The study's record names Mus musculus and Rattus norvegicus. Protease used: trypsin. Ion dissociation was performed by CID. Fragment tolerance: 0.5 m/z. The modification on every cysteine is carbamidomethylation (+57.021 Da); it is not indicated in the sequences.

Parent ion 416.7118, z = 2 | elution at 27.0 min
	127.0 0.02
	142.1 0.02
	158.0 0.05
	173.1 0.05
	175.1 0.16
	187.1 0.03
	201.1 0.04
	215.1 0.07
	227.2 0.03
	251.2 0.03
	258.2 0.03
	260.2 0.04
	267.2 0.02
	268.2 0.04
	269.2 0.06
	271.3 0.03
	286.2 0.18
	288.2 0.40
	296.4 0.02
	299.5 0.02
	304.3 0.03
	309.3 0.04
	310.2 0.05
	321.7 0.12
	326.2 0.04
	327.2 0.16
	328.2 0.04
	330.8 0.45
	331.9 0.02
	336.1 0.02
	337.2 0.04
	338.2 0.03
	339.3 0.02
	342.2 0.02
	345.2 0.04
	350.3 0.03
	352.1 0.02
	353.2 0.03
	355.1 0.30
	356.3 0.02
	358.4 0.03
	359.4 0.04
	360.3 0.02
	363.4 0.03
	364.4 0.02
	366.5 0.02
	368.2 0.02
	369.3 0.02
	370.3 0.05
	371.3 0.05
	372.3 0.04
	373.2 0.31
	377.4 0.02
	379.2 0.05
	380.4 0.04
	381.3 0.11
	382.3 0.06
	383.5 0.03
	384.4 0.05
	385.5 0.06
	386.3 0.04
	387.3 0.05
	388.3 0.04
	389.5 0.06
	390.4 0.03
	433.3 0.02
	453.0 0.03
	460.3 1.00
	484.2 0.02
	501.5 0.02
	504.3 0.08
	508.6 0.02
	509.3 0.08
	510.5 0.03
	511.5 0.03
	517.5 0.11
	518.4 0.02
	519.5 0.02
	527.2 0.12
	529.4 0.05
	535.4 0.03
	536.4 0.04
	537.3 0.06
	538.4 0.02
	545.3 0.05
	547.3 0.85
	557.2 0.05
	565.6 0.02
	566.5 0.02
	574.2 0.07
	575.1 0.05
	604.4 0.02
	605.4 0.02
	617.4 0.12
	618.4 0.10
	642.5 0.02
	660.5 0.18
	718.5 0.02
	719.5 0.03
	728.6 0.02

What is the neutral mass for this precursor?
831.409 Da [(m/z − 1.00728) × 2].

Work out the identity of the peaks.
y1+ +R = 175.1 | y2+ +L = 288.2 | y4+ +GD = 460.3 | y5+ +S = 547.3 | y6+ +L = 660.5 | y6++ = 330.8 | b2+ +GD = 173.1 | b3+ +L = 286.2 | b4+ +S = 373.2 | b6+ +GD = 545.3 | y2-NH3+ = 271.3 | y6-H2O+ = 642.5 | y6-H2O++ = 321.7 | b3-H2O+ = 268.2 | b4-H2O+ = 355.1 | b6-H2O+ = 527.2 | a3+ = 258.2 | b4-H2O+ isotope = 356.3

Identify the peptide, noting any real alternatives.
GDLSGDLR
Match probability: 99%

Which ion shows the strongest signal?
What appears at m/z 460.3 is y4+, namely the last 4 residues (GDLR), charge 1+.